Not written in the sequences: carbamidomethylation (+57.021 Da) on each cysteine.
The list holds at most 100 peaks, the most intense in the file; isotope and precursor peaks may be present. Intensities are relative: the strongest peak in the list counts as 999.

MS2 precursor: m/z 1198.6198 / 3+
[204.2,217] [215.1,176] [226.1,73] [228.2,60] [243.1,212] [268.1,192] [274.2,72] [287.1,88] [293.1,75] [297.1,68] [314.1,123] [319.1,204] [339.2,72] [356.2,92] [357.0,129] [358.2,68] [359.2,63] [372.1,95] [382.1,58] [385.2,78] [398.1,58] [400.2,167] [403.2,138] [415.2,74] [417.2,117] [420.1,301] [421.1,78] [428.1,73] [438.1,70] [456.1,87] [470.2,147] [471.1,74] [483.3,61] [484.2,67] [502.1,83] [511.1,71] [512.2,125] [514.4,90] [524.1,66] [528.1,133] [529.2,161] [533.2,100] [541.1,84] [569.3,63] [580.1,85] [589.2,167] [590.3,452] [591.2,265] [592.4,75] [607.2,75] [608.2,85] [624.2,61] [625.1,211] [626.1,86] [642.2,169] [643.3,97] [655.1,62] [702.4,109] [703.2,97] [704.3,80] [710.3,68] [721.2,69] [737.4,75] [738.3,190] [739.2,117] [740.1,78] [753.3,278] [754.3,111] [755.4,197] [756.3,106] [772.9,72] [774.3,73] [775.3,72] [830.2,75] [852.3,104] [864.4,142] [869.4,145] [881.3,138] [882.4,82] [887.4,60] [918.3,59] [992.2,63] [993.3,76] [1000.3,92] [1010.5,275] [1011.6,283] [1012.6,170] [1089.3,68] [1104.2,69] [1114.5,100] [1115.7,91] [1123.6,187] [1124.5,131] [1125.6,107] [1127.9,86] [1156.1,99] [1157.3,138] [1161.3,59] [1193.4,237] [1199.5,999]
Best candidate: LTANQNLMIANVSSDKKEEISALIEQYGLTDGK, firm, 99%
Precursor mass error: +2.3 ppm
Intensity explained: 36%
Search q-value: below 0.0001
Protein match: Sulfite reductase [NADPH] hemoprotein beta-component (cysI, O32213)
Taxon: Bacillus subtilis
Order taken from the database: L1-T2, A3-N4, Q5-N6, M8-V12, S13-D15, K16-L23, G32-K33
Peaks accounted for: 204.2 (y2); 215.1 (b2); 268.1 (b3-H2O); 319.1 (y3); 372.1 (a4); 400.2 (b4); 420.1 (y4); 421.1 (y4 M+1); 533.2 (y5); 590.3 (y6); 642.2 (b6); 737.4 (b7-H2O); 738.3 (b7-NH3); 739.2 (b7-NH3 M+1); 753.3 (y7); 754.3 (y7 M+1); 755.4 (b7); 756.3 (b7 M+1); 869.4 (b8-NH3); 881.3 (y8); 882.4 (y8 M+1); 1010.5 (y9); 1011.6 (y18^2+); 1123.6 (y10); 1124.5 (y10 M+1); 1156.1 (y21^2+)

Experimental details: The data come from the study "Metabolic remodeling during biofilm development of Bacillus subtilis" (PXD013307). This one is from Bacillus subtilis subsp. subtilis NCIB 3610 = ATCC 6051 = DSM 10. Sample conditions: strain: NCIB 3610; material: pellicle biofilm cells; time: 28 h. Cleaved with trypsin. The data were collected using HCD fragmentation. Fragments were measured at unit resolution, so match them within 0.5 m/z.